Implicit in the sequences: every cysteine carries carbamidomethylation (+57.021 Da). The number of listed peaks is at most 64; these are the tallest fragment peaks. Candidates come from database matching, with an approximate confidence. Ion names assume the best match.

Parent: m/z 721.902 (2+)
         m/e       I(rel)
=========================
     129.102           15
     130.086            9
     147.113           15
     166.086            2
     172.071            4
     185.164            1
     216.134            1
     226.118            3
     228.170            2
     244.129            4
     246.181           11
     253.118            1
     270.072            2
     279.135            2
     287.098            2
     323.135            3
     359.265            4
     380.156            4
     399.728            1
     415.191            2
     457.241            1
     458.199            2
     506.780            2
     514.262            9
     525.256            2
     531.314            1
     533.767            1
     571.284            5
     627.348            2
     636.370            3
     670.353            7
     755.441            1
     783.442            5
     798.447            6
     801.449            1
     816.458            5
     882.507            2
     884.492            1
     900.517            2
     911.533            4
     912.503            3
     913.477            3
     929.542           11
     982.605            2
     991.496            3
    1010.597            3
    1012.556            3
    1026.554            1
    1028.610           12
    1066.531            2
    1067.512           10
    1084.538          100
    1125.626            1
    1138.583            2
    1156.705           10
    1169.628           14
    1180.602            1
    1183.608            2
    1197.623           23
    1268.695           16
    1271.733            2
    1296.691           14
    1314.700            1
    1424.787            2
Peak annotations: y1-H2O (129.10) | y1-NH3 (130.09) | y1 (147.11) | b2 (172.07) | internal DK-CO (216.13) | y2-H2O (228.17) | internal DK (244.13) | y2 (246.18) | b3-NH3 (270.07) | b3 (287.10) | y3 (359.27) | y7-H2O++ (399.73) | b4 (415.19) | internal NDKV (457.24) | internal REGD (458.20) | b5 (514.26) | y5 (531.31) | b10-H2O++ (533.77) | b6 (627.35) | y11++ (636.37) | b7 (783.44) | y7-H2O (798.45) | y7 (816.46) | y8-H2O (911.53) | y8 (929.54) | y9-H2O (1010.60) | y9 (1028.61) | b10-H2O (1066.53) | b10-NH3 (1067.51) | b10 (1084.54) | y10 (1156.71) | a11 (1169.63) | b11-NH3 (1180.60) | b11 (1197.62) | a12 (1268.70) | y11 (1271.73) | b12 (1296.69)
Proposed sequence: GNDKVIREGDIVK (confident, 99%)
Chemical formula: C61H107N19O21
Explained intensity: 84%
Protein: ATP synthase subunit alpha, mitochondrial (atp-1, Q9XXK1)
Neutral mass: 1441.789 Da
Peptide ends: one end was not made by the enzyme

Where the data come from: Material from Caenorhabditis elegans was analysed. Conditions of this sample: strain: syp-4::ha(ie29); gfp::cosa-1(meIs8); genotype: HA-tagged SYP-4, GFP-tagged COSA-1; material: meiotic nuclei from germline; time: young adult (48 hours after L1); medium: peptone-enriched nematode growth medium with E. coli OP50; treatment: bait: anti-HA antibody (SYP-4::HA); extract: anti-HA immunoprecipitation, in-gel digestion. Enzyme: chymotrypsin.